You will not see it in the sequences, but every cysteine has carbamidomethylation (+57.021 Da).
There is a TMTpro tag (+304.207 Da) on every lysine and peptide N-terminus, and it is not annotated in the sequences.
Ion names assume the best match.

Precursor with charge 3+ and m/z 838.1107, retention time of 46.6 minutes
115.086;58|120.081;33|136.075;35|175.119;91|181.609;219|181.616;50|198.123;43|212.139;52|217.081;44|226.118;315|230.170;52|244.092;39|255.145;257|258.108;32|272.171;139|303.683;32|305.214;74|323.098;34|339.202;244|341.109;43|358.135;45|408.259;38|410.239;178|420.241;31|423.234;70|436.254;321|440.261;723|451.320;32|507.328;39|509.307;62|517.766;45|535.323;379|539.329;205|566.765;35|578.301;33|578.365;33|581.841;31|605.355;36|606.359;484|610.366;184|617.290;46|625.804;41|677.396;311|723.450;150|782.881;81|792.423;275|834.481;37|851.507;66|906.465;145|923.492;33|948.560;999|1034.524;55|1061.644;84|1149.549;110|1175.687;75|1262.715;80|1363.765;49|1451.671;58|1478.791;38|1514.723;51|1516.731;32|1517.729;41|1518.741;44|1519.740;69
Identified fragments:
y1 +R: 175.119
y2 +P: 272.171
y4 +PA: 440.261
y5 +V: 539.329
y6 +A: 610.366
y7 +L: 723.450
y8 +Q: 851.507
y9 +P: 948.560
y10 +L: 1061.644
y11 +N: 1175.687
y12 +S: 1262.715
y13 +T: 1363.765
y14 +D: 1478.791
b1 +M: 436.254
b2 +V: 535.323
b3 +A: 606.359
b4 +A: 677.396
b5 +D: 792.423
b6 +N: 906.465
b7 +Q: 1034.524
b8 +D: 1149.549
b11 +TSN: 1451.671
y2-NH3: 255.145
y4-NH3: 423.234
y8-NH3: 834.481
a1: 408.259
a2: 507.328
a3: 578.365
internal PQ-CO: 198.123
internal DT: 217.081
internal PQ: 226.118
internal QD: 244.092
internal AAD: 258.108
internal LPQ: 339.202
internal DNQ: 358.135
internal PQLA: 410.239
internal PQLAV: 509.307
whole tag: 305.214
Candidate sequences:
* MVAADNQDTSNLPQLAVPAPR (99%)
Formula: C101[13C]7H179N29[15N]2O35S | Share of listed intensity explained: 84% | Bonds covered: 19 of 20 | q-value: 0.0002 | Source protein: Ankyrin repeat and KH domain-containing protein 1 (ANKHD1, Q8IWZ3) | Species: Homo sapiens | Order not shown by the fragments: P18-A19

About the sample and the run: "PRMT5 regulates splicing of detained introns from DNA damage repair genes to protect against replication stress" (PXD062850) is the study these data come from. Source organism: Homo sapiens. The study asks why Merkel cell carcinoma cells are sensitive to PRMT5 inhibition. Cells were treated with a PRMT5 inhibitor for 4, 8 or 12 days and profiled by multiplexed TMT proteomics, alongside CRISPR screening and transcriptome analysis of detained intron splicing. The sample: material: Merkel cell carcinoma cells. The protease used was trypsin. Peptides were fragmented with HCD and the spectra were recorded on Orbitrap Eclipse.